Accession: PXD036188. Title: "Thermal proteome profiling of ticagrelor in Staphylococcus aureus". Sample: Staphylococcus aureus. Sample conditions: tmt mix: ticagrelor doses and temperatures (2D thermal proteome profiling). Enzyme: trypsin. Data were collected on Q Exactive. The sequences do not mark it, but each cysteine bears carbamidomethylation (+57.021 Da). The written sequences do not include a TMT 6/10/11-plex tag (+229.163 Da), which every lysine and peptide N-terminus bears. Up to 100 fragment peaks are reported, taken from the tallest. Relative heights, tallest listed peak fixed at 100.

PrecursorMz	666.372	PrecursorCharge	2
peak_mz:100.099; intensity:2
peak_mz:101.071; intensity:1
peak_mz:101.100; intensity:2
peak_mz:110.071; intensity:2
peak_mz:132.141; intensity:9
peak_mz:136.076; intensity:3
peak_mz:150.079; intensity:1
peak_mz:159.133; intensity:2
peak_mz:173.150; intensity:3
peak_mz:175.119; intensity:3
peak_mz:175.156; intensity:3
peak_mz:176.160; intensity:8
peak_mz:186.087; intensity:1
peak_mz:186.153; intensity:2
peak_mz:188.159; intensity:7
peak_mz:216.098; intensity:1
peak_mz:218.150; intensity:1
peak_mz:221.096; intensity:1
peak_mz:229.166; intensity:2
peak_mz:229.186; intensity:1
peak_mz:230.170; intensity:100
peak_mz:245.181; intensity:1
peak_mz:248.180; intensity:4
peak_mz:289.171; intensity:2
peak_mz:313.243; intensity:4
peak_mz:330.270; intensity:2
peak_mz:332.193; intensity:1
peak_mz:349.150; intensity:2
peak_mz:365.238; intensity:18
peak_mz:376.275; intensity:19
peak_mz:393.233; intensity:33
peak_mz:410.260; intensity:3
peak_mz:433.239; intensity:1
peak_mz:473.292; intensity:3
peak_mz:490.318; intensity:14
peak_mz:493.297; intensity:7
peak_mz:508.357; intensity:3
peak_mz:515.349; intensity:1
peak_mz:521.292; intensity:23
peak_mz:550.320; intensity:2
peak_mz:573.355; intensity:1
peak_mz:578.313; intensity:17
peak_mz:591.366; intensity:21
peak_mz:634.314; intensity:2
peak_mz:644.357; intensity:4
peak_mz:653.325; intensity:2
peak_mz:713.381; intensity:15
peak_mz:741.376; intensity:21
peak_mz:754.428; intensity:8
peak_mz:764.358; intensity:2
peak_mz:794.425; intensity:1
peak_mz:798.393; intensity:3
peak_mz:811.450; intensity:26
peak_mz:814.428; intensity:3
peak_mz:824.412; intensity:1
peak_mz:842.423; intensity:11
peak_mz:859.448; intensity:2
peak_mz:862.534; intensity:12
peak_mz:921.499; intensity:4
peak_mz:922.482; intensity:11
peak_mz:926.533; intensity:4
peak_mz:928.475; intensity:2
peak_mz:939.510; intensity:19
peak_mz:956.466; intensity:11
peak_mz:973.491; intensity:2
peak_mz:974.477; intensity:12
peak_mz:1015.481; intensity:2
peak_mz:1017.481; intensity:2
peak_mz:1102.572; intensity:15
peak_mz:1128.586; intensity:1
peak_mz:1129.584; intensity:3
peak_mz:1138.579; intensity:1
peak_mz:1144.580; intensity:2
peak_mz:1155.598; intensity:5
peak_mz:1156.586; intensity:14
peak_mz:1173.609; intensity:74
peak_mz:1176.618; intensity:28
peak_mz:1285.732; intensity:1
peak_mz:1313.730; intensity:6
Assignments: y1 +K (376.28), y2 +N (490.32), y3 +T (591.37), y4 +Y (754.43), y5 +G (811.45), y6 +Q (939.51), b1 +Y (393.23), b2 +Q (521.29), b3 +G (578.31), b4 +Y (741.38), b5 +T (842.42), b6 +N (956.47), y2-17 (473.29), y3-18 (573.36), y5-17 (794.43), y6-18 (921.50), y6-17 (922.48), b5-18 (824.41), a1 (365.24), a2 (493.30), a3 (550.32), a4 (713.38), a5 (814.43), a6 (928.48), int(QG) (186.09), int(TN) (216.10), int(QGY) (349.15), imm(Q) (101.07), imm(Y) (136.08), cleaved tag (230.17)
What it could be:
1) YQGYTNK (99%)
Modified residues: only the fixed ones; Formula: C55[13C]8H96N12[15N]2O17; Theoretical neutral mass: 1330.7287 Da; Explained intensity: 60%; Backbone bonds with an ion: 6 of 6; Protein match: Large ribosomal subunit protein uL23 (rplW, Q99S23); Organism: Staphylococcus aureus; Measured neutral mass: 1330.729 Da; Residues the ladder does not order: none